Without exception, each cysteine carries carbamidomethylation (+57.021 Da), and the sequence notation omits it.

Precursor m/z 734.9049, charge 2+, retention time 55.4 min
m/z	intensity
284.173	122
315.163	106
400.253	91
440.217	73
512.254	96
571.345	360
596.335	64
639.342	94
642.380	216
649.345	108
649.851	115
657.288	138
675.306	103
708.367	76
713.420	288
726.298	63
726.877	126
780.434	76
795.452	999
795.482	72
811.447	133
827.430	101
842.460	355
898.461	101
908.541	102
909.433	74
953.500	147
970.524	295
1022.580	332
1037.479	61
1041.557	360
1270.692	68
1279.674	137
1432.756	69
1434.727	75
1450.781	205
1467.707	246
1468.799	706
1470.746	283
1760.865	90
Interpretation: IGSGLAQEAAPLVDK
Estimated probability: 99%
Modified residues: none | Formula: C64H109N17O22 | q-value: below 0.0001 | Observed mass: 1467.795 Da
Fragment ions: b4 at 315.163, y5 at 571.345, y6 at 642.380, y13(2+) at 649.851, y7 at 713.420, b9 at 827.430, y8 at 842.460, b10 at 898.461, y9-NH3 at 953.500, y9 at 970.524, y10 at 1041.557, parent at 1468.799

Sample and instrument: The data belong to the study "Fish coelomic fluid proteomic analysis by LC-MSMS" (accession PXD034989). Protein cleavage by trypsin. MS used: timsTOF Pro.